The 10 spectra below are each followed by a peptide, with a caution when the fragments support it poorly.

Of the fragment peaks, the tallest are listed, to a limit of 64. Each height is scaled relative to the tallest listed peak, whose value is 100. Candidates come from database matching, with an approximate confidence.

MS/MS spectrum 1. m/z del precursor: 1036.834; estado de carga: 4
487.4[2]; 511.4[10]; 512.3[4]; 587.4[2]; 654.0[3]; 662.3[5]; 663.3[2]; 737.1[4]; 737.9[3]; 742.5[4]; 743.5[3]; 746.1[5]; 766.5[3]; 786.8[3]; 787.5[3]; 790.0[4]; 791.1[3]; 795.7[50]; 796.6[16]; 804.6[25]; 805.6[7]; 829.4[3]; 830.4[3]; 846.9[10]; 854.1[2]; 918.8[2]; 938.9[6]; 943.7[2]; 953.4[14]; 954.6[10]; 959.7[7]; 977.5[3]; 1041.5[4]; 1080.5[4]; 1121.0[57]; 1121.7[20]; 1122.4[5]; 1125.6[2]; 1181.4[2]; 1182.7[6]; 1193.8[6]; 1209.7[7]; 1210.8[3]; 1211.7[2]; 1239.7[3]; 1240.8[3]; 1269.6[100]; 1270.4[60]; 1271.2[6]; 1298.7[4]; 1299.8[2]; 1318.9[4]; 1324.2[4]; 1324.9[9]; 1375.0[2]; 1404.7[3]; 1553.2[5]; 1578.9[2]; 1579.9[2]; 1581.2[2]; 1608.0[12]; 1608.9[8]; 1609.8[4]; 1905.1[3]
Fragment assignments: y4 487.4 | y7 742.5 | y8 829.4 | y12 1239.7 | y15 1578.9 | y15++ 790.0 | y16++ 846.9 | y22++ 1121.0 | y25++ 1269.6 | y26++ 1318.9 | b3 511.4 | b6 766.5 | b8 954.6 | b9 1041.5 | b11 1209.7 | b15 1608.0 | b15++ 804.6 | b18 1905.1 | b18++ 953.4 | b10-NH3 1121.7 | b15-H2O++ 795.7 | b3 isotope 512.3 | b11 isotope 1210.8 | y12 isotope 1240.8 | y15 isotope 1579.9 | b15 isotope 1608.9
ID: (+229.16)-APLPSASTSPAPTTVPEAPGPLPSLPLEPSLLSGVVQALR
Confidence in the match: 0.90

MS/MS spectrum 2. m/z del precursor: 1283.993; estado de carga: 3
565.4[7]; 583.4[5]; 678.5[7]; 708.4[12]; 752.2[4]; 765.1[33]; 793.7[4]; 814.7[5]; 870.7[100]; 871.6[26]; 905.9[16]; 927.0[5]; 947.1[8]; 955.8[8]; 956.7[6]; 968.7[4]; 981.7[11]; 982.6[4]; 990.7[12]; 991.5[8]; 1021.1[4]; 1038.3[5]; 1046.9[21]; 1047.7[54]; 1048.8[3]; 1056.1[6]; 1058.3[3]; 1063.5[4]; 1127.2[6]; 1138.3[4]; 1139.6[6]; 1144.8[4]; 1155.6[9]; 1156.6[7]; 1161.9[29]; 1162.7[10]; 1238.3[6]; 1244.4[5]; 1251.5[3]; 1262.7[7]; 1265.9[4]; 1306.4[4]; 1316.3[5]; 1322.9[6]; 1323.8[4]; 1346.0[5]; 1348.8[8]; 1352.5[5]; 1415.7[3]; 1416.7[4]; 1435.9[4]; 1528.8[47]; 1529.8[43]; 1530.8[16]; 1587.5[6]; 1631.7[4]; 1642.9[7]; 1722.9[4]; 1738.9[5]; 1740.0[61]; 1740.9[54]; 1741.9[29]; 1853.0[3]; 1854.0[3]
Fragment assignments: y5 678.5 | y9 1155.6 | y13 1642.9 | y14 1740.0 | y15 1853.0 | y15++ 927.0 | y17++ 1021.1 | y20++ 1161.9 | b10 1415.7 | b10++ 708.4 | b11++ 765.1 | b13 1738.9 | b14++ 905.9 | b15++ 955.8 | b17++ 1056.1 | y14-NH3 1722.9 | b16-H2O++ 990.7 | a7 981.7 | b11 or y26++ 1528.8 | y9 isotope 1156.6 | y14 isotope 1740.9 | y15 isotope 1854.0
ID: (+229.16)-HDQIASQEYNIPIATSLPPNYLSFQDSASGK(+229.16)
Confidence in the match: 0.90

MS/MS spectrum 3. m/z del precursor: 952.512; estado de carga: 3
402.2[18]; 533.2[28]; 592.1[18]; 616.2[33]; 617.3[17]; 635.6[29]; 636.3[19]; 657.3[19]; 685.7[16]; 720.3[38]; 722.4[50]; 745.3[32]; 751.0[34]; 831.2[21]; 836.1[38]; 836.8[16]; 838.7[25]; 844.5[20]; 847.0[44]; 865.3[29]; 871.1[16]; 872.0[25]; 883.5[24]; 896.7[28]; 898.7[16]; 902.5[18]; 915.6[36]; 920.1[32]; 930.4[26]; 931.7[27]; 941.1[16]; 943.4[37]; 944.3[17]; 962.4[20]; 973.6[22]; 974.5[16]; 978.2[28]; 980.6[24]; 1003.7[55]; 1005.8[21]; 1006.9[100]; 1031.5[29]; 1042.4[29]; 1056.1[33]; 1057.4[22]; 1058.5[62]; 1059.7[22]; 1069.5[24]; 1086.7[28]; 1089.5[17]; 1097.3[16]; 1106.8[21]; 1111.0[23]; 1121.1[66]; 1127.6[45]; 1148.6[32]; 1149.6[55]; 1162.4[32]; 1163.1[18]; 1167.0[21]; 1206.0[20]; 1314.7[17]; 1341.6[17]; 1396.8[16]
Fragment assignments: y4 533.2 | y6 745.3 | y7 844.5 | y8 973.6 | y9 1086.7 | y10++ 722.4 | y11++ 751.0 | y13++ 865.3 | y15++ 978.2 | y16+++ 685.7 | y18++ 1121.1 | b4 616.2 | b9 1127.6 | b15++ 1006.9 | b16++ 1056.1 | b18++ 1162.4 | b21++ 1341.6 | y9-NH3 1069.5 | b7-H2O 883.5 | y3 or b2 402.2 | b4 isotope 617.3 | y8 isotope 974.5
ID: (+229.16)-GDVDVSVPEVEGK(+229.16)LEVPDMNIR
Confidence in the match: 0.99

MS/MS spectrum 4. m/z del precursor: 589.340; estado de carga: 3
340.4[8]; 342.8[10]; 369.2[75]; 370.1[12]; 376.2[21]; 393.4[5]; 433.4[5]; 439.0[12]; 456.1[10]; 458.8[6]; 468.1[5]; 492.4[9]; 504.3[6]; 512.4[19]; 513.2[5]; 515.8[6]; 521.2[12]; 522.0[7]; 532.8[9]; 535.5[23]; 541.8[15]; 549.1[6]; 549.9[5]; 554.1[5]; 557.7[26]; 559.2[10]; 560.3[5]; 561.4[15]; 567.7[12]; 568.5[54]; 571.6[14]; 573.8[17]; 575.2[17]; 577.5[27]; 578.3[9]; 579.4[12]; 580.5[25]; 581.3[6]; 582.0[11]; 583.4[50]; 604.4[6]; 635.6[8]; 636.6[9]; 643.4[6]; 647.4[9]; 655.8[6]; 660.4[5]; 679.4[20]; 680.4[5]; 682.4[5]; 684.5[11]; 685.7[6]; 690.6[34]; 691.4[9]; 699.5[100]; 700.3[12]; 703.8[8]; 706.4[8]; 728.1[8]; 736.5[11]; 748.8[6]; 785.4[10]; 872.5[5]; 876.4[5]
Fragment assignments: y6 679.4 | y6++ 340.4 | y7 736.5 | y11++ 541.8 | b4 684.5 | b6 872.5 | b8++ 515.8 | b12++ 699.5 | b12-H2O++ 690.6 | y3 or y7++ 369.2 | precursor-H2O+++ 583.4 | y6 isotope 680.4 | b4 isotope 685.7
ID: (+229.16)-VELITSGTGPNVPPR
Confidence in the match: 0.99

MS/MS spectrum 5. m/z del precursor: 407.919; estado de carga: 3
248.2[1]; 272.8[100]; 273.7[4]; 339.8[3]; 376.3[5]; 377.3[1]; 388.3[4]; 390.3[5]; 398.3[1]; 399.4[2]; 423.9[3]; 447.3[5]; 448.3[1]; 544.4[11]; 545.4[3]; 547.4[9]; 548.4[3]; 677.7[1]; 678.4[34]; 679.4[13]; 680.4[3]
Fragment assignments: y1 376.3 | y2 447.3 | y3 544.4 | y3++ 272.8 | b3 547.4 | b4 678.4 | b4++ 339.8 | b5++ 388.3 | b6++ 423.9 | y1 isotope 377.3 | y2 isotope 448.3 | y3 isotope 545.4 | b3 isotope 548.4 | b4 isotope 679.4
ID: (+229.16)-LFGMPAK(+229.16)
Confidence in the match: 0.99

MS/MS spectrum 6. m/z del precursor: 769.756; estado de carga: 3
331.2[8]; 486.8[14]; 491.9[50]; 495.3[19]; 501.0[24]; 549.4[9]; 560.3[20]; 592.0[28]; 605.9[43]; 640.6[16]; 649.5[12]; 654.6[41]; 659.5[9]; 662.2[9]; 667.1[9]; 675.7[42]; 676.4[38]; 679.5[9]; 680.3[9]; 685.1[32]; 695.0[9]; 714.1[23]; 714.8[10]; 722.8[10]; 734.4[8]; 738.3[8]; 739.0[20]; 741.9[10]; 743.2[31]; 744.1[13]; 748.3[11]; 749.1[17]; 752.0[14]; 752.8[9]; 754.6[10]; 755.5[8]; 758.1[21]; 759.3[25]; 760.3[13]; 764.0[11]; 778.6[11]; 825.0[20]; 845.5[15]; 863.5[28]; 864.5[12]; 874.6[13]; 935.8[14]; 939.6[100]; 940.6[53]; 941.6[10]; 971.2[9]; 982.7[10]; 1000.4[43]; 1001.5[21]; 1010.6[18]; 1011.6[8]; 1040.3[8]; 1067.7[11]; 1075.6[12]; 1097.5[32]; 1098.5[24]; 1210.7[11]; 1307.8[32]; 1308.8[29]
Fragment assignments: y14 1307.8 | y14++ 654.6 | y15++ 722.8 | y21++ 971.2 | b3 495.3 | b5 679.5 | b7 863.5 | b8 1000.4 | b11++ 649.5 | b12++ 685.1 | b5-H2O++ 331.2 | b7-H2O 845.5 | b12-H2O++ 675.7 | b8++ or y5 501.0 | y12++ or b9++ 549.4 | y13++ or b10++ 605.9 | y10 or b18++ 939.6 | y11 or b20++ 1010.6 | y12 or b9 1097.5 | y13 or b10 1210.7 | precursor-H2O+++ 764.0 | b7 isotope 864.5 | b8 isotope 1001.5 | y14 isotope 1308.8
ID: (+229.16)-HGAPSPSHPISAPQAAAAAALR
Confidence in the match: 0.99

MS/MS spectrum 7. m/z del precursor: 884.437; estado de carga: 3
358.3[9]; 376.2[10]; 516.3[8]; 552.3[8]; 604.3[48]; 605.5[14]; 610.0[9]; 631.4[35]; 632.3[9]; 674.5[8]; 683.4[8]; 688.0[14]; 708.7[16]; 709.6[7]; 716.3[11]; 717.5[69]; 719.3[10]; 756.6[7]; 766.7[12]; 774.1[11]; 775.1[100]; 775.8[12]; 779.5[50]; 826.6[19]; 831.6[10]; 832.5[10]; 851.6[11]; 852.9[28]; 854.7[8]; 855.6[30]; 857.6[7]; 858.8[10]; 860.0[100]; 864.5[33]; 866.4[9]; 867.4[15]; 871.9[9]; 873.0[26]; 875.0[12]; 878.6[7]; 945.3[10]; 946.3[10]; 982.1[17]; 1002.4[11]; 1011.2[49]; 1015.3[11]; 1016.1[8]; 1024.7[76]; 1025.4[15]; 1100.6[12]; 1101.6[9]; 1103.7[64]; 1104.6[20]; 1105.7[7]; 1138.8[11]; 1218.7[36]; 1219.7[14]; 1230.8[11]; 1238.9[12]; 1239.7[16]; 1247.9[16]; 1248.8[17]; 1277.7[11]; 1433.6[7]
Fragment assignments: y3 376.2 | y5 604.3 | y6 719.3 | y11 1277.7 | y12 1433.6 | y12++ 717.5 | y13++ 775.1 | y15++ 1011.2 | y15+++ 674.5 | b1 358.3 | b3 516.3 | b4 631.4 | b6 1103.7 | b6++ 552.3 | b7 1218.7 | b7++ 610.0 | b8++ 688.0 | b14++ 1024.7 | b18+++ 826.6 | b16++ or y18-H2O++ 1138.8 | precursor-H2O+++ 878.6 | y5 isotope 605.5 | b4 isotope 632.3 | b6 isotope 1104.6 | b7 isotope 1219.7
ID: (+229.16)-QASDK(+229.16)DDRPFQGEDVENSR
Confidence in the match: 0.99

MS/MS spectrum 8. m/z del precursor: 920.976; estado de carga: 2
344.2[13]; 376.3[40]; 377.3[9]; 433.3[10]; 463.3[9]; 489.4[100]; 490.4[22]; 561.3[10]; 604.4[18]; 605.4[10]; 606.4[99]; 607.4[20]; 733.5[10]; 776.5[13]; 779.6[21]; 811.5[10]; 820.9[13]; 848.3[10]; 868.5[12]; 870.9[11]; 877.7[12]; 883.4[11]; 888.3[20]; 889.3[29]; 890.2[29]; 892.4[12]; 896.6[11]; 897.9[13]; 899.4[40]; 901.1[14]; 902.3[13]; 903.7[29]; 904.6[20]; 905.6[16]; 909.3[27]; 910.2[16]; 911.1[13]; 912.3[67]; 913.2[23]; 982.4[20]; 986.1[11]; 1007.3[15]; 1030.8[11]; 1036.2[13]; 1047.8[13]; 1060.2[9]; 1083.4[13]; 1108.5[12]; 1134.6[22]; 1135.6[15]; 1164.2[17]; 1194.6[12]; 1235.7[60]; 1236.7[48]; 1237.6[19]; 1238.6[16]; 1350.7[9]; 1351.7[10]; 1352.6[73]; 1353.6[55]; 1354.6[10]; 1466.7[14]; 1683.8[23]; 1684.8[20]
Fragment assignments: y1 376.3 | y2 489.4 | y3 604.4 | y4 733.5 | y7 1134.6 | y8 1235.7 | y9 1350.7 | b1 344.2 | b3 606.4 | b7 1108.5 | b9 1352.6 | b5-H2O 776.5 | a2 463.3 | precursor-H2O++ 912.3 | y1 isotope 377.3 | y2 isotope 490.4 | b3 isotope 607.4 | y7 isotope 1135.6 | y8 isotope 1236.7 | b9 isotope 1353.6
ID: (+229.16)-NFDTSQWEDIK(+229.16)
Confidence in the match: 0.99

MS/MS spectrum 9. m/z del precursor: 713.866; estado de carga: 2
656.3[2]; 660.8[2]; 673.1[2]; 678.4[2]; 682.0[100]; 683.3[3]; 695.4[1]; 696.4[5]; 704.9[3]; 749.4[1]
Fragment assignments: precursor-H2O++ 704.9
ID: (+229.16)-M(+15.99)ENESQSK(+229.16)
Confidence in the match: 0.60

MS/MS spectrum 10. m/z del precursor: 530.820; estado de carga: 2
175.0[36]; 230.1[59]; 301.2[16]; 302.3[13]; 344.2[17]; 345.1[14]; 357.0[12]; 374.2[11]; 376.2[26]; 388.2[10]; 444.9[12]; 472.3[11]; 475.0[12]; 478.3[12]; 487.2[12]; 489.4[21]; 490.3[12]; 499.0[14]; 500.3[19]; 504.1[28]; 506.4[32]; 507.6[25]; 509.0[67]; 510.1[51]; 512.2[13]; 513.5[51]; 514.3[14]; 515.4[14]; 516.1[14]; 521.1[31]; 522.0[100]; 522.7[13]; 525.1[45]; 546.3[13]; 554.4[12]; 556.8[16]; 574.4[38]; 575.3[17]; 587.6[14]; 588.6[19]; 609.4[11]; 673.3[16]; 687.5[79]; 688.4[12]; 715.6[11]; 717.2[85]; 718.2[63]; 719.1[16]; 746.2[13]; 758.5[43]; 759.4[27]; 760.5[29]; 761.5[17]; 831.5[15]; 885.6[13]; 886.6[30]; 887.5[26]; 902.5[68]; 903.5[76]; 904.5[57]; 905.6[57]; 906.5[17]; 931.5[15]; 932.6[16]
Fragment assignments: y1 175.0 | y3 374.2 | y4 487.2 | y7 760.5 | b1 301.2 | b2 388.2 | b4 574.4 | b5 687.5 | b6 758.5 | b7 886.6 | precursor-H2O++ 522.0 | b4 isotope 575.3 | b5 isotope 688.4 | b6 isotope 759.4 | y7 isotope 761.5
ID: (+229.16)-ASSVLAQR
Confidence in the match: 0.99

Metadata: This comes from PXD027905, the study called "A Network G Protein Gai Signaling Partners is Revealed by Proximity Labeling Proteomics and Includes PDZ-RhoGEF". Derived from Homo sapiens. Digestion of the proteins employed trypsin. Fragment spectra were generated by CID and measured on Orbitrap Fusion. Fragment m/z values are accurate only to about 0.5.